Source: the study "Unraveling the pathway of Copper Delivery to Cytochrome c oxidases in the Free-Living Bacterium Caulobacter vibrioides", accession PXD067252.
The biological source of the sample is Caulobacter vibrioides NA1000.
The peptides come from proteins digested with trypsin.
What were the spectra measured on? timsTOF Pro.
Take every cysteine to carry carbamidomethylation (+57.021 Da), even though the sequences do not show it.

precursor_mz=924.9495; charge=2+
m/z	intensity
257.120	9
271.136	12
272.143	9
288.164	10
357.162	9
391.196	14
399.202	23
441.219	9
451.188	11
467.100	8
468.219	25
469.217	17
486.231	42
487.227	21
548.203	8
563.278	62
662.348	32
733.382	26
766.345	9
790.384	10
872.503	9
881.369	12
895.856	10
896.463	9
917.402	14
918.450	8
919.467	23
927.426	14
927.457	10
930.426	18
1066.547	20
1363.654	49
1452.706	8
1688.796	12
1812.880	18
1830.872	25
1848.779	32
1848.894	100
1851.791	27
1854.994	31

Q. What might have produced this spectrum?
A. {"AAQQSPAEFWAVATSER": "99%"}

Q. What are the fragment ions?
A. 391.196: y3+; 563.278: y5+; 662.348: y6+; 733.382: y7+; 919.467: y8+; 1066.547: y9+; 1363.654: y12+; 271.136: b3+; 399.202: b4+; 486.231: b5+; 930.426: b9+; 1688.796: y15-H2O+; 468.219: b5-H2O+; 766.345: b8-NH3+; 1848.894: parent+

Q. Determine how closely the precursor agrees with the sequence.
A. theoretical_mz=924.9474; error=+2.3 ppm.

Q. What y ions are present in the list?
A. y3, y5, y6, y7, y8, y9 and y12.

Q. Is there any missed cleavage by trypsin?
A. There are none.